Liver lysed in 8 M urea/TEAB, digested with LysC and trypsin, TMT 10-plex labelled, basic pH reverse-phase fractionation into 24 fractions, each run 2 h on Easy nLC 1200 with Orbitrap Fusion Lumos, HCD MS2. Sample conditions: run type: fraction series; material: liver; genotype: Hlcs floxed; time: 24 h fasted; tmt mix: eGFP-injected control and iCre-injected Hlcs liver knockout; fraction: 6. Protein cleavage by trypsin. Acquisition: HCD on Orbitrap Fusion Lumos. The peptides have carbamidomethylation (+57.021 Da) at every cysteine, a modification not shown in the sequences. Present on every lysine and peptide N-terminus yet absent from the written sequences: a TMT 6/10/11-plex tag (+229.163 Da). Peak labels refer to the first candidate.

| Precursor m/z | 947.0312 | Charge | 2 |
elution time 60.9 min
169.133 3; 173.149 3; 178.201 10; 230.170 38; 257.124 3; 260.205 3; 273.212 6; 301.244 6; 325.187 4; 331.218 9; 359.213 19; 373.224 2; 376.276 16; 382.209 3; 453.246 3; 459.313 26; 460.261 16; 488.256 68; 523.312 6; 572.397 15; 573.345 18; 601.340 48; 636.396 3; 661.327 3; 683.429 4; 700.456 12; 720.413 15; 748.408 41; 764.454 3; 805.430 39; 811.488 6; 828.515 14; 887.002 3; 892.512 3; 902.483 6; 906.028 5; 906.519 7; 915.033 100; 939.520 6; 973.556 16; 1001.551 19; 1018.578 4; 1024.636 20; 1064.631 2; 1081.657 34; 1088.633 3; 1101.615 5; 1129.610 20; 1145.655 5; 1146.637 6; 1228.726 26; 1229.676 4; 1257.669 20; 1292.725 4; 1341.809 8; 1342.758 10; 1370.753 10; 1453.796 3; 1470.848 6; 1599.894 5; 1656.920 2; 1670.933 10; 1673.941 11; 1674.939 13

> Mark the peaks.
376.276 (y1) | 523.312 (y2) | 636.396 (y3) | 764.454 (y4) | 892.512 (y5) | 1088.633 (y7) | 1145.655 (y8) | 1292.725 (y9) | 359.213 (b1) | 488.256 (b2) | 601.340 (b3) | 748.408 (b4) | 805.430 (b5) | 902.483 (b6) | 1001.551 (b7) | 1129.610 (b8) | 1257.669 (b9) | 1370.753 (b10) | 459.313 (y2-64) | 572.397 (y3-64) | 700.456 (y4-64) | 828.515 (y5-64) | 1024.636 (y7-64) | 1081.657 (y8-64) | 1228.726 (y9-64) | 1341.809 (y10-64) | 1470.848 (y11-64) | 1453.796 (b11-64) | 331.218 (a1) | 460.261 (a2) | 573.345 (a3) | 720.413 (a4) | 973.556 (a7) | 1101.615 (a8) | 1229.676 (a9) | 1342.758 (a10) | 915.033 (parent-64(2+)) | 257.124 (internal QQ) | 325.187 (internal PVQ) | 382.209 (internal GPVQ) | 453.246 (internal PVQQ) | 230.170 (cleaved tag)

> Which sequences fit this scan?
EEIFGPVQQIM[Oxidation]K - confident, 99%

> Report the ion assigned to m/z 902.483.
That's b6 at m/z 902.483, in other words the first 6 residues (EEIFGP), charge 1+.

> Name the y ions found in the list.
y1, y2, y3, y4, y5, y7, y8 and y9.